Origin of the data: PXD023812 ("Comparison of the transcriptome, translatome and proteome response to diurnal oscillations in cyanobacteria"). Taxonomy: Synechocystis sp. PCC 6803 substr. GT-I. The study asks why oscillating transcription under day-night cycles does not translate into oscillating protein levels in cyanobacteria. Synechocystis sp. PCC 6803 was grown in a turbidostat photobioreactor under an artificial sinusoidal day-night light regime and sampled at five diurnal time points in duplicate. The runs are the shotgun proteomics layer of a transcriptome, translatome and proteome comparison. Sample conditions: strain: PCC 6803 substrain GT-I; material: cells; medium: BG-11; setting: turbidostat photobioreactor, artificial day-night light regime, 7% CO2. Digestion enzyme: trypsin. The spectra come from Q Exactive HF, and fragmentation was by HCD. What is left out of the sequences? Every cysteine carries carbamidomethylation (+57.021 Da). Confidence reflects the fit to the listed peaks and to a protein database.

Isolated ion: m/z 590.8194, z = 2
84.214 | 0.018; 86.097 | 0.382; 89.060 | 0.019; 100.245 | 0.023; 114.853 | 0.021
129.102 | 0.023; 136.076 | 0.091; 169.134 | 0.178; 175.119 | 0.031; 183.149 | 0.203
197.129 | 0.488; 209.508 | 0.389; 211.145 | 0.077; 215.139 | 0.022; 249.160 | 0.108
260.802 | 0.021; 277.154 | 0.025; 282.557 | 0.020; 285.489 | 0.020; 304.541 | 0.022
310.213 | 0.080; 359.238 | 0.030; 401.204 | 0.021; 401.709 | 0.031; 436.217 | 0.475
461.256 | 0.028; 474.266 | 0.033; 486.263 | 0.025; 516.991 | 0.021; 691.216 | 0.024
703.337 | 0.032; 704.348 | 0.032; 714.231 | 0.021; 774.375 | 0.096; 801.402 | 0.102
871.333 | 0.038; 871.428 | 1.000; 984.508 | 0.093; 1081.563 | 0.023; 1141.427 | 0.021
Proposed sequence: VPIPANDDAIR
Chance of being right: 99%
PTMs: none
Formula: C51H85N15O17
Precursor mass error: -0.5 ppm
Matched intensity: 73%
Cleavages seen: 8 of 10
Taxon: Synechocystis sp.
Peak labels: 871.43 is y8 | 197.13 is b2 | 436.22 is y8++ | 86.10 is immonium L/I | 183.15 is int(PI-CO) | 169.13 is a2 | 774.38 is y7 | 984.51 is y9 | 310.21 is b3 | 211.15 is int(PI) | 474.27 is y4 | 703.34 is y6 | 175.12 is y1 | 359.24 is y3 | 1081.56 is y10